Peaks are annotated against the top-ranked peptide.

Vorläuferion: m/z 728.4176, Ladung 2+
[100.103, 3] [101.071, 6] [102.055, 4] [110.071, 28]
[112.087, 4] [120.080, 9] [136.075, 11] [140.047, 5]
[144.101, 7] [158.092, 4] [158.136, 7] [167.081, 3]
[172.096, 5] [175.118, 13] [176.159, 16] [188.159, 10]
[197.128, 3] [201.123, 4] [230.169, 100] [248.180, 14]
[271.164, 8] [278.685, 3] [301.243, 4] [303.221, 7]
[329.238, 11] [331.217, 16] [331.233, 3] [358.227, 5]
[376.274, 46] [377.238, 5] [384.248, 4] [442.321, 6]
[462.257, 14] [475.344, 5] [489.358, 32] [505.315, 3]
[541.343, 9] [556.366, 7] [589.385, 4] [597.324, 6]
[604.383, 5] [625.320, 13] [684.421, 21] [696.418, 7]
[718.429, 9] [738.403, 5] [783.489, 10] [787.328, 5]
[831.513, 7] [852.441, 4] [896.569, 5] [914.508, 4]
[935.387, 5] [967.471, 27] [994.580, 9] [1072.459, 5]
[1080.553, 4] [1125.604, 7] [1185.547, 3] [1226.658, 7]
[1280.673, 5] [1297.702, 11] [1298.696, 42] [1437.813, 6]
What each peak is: y1 +K[TMT6plex] (376.274), y2 +L (489.358), y3 +D (604.383), y4 +N (718.429), y5 +L (831.513), y6 +Y (994.580), y7 +M (1125.604), b1 +[TMT6plex]-T (331.217), b2 +M (462.257), b3 +Y (625.320), b4 +L (738.403), b5 +N (852.441), b6 +D (967.471), b7 +L (1080.553), a1 (303.221), a3 (597.324), immonium Y (136.075), tag ion (230.169)
Matches:
* [TMT6plex]-TMYLNDLK[TMT6plex] (0.99)
Modified residues: a TMT 6/10/11-plex tag on the N-terminus and a TMT 6/10/11-plex tag on K8; Formula: C60[13C]8H112N12[15N]2O18S; Intensity explained: 47%; Backbone bonds with an ion: 7 of 7; Measured neutral mass: 1454.821 Da

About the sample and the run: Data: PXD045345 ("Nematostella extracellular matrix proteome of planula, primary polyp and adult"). The sample comes from Nematostella vectensis. Conditions of this sample: material: decellularized mesoglea (extracellular matrix). Cleavage enzyme: trypsin. Run on Q Exactive.